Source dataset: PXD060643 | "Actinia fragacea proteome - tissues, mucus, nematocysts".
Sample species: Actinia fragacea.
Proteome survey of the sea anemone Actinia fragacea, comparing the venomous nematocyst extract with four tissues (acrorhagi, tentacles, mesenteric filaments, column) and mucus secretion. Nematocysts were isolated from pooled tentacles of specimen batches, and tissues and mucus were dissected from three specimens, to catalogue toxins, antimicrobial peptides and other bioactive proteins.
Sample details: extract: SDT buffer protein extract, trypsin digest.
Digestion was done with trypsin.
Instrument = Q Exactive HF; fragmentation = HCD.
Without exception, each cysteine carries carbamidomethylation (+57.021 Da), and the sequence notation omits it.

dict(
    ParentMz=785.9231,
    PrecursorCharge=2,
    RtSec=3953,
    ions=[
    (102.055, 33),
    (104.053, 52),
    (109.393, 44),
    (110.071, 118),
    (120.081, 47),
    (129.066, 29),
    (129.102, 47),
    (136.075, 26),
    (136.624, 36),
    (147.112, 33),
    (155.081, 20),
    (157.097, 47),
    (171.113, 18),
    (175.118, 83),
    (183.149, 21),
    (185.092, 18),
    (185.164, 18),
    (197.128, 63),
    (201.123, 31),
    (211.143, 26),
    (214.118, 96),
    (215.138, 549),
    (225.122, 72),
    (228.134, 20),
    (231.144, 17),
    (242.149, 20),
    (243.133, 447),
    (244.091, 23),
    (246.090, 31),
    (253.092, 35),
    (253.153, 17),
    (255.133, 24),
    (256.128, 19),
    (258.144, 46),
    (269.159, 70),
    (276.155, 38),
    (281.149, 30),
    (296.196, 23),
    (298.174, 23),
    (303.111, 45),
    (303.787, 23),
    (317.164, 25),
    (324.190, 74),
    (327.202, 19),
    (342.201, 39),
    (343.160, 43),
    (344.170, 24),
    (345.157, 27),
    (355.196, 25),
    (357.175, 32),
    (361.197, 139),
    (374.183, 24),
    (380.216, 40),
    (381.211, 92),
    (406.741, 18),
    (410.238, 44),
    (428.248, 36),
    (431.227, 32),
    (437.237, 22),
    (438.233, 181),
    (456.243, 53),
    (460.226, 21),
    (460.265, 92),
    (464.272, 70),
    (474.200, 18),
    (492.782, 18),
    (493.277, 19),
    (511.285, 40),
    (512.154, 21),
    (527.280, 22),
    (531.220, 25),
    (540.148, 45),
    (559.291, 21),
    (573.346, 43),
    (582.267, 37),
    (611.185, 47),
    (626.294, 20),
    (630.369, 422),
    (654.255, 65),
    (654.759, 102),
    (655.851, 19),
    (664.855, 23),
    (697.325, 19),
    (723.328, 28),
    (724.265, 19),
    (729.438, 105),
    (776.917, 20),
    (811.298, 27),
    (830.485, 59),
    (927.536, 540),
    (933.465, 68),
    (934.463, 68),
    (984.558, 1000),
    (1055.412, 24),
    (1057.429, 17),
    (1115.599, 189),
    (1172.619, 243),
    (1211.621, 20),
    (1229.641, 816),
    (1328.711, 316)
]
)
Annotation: y1 +R = 175.118, y2 +W = 361.197, y3 +V = 460.265, y4 +L = 573.346, y5 +G = 630.369, y6 +V = 729.438, y7 +T = 830.485, y8 +P = 927.536, y8++ = 464.272, y9 +G = 984.558, y9++ = 492.782, y10 +M = 1115.599, y11 +G = 1172.619, y12 +G = 1229.641, y13 +V = 1328.711, y13++ = 664.855, b2 +EI = 243.133, b3 +V = 342.201, b5 +GG = 456.243, y2-NH3 = 344.170, y7-H2O++ = 406.741, y12-H2O = 1211.621, y13-H2O++ = 655.851, b2-H2O = 225.122, b3-H2O = 324.190, b4-H2O = 381.211, b5-H2O = 438.233, b7-H2O = 626.294, a1 = 102.055, a2 = 215.138, a5 = 428.248, prec-H2O++ = 776.917, internal-VG-CO = 129.102, internal-GP = 155.081, internal-VG = 157.097, internal-GL = 171.113, internal-TV = 201.123, internal-VGG = 214.118, internal-GGM = 246.090, internal-GPT = 256.128, internal-TVG = 258.144, internal-PTV = 298.174, internal-GGMG = 303.111, internal-IVGG = 327.202, internal-VGGM = 345.157, internal-GPTV = 355.196, Imm-M = 104.053
Top candidate: EIVGGMGPTVGLVWR (0.99)
Calculated mass: 1569.8337 Da; Explained intensity: 78%; Cleavages seen: 13 of 14; Protein: Alanine--glyoxylate aminotransferase (LOC116300507, A0A6P8I9I0); Position in protein: 351-365; Neutral mass: 1569.832 Da; Cleavage: one end was not made by the enzyme; Order not shown by the fragments: E1-I2